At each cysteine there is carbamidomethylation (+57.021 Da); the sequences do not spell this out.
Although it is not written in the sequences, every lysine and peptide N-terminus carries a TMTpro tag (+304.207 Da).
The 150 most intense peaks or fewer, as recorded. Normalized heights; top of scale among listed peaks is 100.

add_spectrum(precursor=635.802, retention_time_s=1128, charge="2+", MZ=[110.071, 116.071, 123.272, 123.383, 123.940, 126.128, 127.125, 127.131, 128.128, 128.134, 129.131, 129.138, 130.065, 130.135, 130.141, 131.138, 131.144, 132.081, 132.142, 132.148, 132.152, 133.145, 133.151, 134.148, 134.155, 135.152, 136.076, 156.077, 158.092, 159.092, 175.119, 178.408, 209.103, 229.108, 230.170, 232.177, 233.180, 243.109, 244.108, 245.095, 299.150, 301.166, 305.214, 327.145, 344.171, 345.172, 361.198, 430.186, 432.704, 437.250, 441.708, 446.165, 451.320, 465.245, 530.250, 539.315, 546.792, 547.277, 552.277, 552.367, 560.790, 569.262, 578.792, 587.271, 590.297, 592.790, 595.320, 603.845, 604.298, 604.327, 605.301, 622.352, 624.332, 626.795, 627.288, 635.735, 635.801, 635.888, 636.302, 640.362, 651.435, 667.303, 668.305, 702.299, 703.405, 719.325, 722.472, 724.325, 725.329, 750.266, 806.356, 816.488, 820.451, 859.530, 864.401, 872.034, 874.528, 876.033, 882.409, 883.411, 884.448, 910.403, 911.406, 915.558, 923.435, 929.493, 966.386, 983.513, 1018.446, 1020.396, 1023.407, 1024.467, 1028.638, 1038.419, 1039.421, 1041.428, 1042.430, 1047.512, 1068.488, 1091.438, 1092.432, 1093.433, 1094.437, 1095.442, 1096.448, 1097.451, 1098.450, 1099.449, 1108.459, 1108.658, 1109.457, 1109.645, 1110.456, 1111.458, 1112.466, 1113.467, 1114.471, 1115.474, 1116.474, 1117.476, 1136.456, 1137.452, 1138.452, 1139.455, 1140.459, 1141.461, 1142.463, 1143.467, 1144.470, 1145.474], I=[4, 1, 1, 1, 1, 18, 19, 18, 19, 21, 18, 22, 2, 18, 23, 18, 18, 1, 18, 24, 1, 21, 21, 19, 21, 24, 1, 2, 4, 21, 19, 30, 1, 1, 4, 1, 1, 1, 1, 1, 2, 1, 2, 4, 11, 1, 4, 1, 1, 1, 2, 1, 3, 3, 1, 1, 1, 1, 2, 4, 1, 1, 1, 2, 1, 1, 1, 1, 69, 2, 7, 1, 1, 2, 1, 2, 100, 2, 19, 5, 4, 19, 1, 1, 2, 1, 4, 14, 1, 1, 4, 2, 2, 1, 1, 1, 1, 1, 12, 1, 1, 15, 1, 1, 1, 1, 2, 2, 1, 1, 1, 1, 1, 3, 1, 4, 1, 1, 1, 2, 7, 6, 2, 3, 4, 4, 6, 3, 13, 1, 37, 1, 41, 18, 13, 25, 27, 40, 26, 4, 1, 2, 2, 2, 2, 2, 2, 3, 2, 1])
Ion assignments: y1 +R 175.119, y2 +W 361.198, y3 +W 547.277, y4 +G 604.298, y5 +D 719.325, y6 +S 806.356, b1 +C 465.245, b2 +S 552.277, b3 +D 667.303, b4 +G 724.325, b5 +W 910.403, y1-17 158.092, y2-17 344.171, y3-17 530.250, y4-17 587.271, y5-17 702.299, a1 437.250, a5 882.409, precursor-18(2+) 626.795, precursor-17(2+) 627.288, precursor(2+) 635.801, internal GWW 430.186, internal SDGW 446.165, immonium W 159.092, cleaved tag 305.214, reporter 126.128, reporter 127.125, reporter 127.131, reporter 128.128, reporter 128.134, reporter 129.131, reporter 129.138, reporter 130.135, reporter 130.141, reporter 131.138, reporter 131.144, reporter 132.142, reporter 132.148, reporter 132.152, reporter 133.145, reporter 133.151, reporter 134.148, reporter 134.155, reporter 135.152, y2-17 13C 345.172, y4 13C 605.301, precursor(2+) 13C 636.302, b3 13C 668.305, b4 13C 725.329, a5 13C 883.411, b5 13C 911.406
Top candidate: CSDGWWR (99%)
PTMs: only the fixed ones | Calculated mass: 1269.5885 Da | Bond coverage: 6 of 6 | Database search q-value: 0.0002

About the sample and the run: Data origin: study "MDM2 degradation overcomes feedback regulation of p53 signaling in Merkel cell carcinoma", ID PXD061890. The sample was prepared from Homo sapiens. Digestion of the proteins employed trypsin. How were the spectra acquired? On Orbitrap Fusion Lumos, using HCD.